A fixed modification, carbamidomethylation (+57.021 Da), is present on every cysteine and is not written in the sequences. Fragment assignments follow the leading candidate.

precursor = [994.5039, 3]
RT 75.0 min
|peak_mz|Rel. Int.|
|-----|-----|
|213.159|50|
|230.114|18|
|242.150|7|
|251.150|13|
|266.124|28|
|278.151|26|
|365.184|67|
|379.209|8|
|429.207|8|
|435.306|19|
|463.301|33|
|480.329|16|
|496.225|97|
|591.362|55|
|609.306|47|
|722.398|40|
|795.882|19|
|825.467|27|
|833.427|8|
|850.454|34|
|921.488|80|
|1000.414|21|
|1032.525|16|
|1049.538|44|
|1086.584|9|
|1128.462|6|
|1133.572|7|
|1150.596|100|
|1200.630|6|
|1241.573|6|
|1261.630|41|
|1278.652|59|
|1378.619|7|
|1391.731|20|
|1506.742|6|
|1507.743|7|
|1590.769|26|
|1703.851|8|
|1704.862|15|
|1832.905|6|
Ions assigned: 278.151 -> y2 +MK | 365.184 -> y3 +S | 496.225 -> y4 +M | 609.306 -> y5 +I | 722.398 -> y6 +L | 850.454 -> y7 +Q | 921.488 -> y8 +A | 1049.538 -> y9 +Q | 1150.596 -> y10 +T | 1278.652 -> y11 +Q | 1391.731 -> y12 +I | 1506.742 -> y13 +D | 213.159 -> b2 +VL | 463.301 -> b4 +LH | 591.362 -> b5 +Q | 825.467 -> b7 +PH | 1086.584 -> b10 +GGF | 1200.630 -> b12 +GG | 1590.769 -> b16 | 795.882 -> b16^2+ | 1703.851 -> b17 +I | 833.427 -> y7-NH3 | 1032.525 -> y9-NH3 | 1133.572 -> y10-NH3 | 1261.630 -> y11-NH3 | 435.306 -> a4 | 230.114 -> int. QT | 242.150 -> int. IQ | 251.150 -> int. LH | 266.124 -> int. HQ | 379.209 -> int. LHQ | 429.207 -> int. QTQA | 1507.743 -> y13 isotope | 1704.862 -> b17 isotope
Assignment: VLLHQPHGGFGGTSSDIQTQAQLIMSMK
Posterior probability: 0.99
PTMs: none
Chemical formula: C129H209N37O40S2
Theoretical neutral mass: 2980.4899 Da
Mass error: -0.0 ppm
Backbone bonds with an ion: 18 of 27
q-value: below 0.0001
From protein: ATP-dependent Clp protease proteolytic subunit (NMQ05_07515, A0ACD4B9Y4)
Location: 111-138
Measured neutral mass: 2980.490 Da
Order not fixed by the main ion series: V1-L2, L3-H4, P6-H7, G8-F10, T13-S15, M27-K28

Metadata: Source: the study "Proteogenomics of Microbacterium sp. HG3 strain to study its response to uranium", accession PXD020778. Species of origin: Microbacterium sp. Recorded for this sample: strain: HG3. The protease used was trypsin. Source instrument: Q Exactive HF.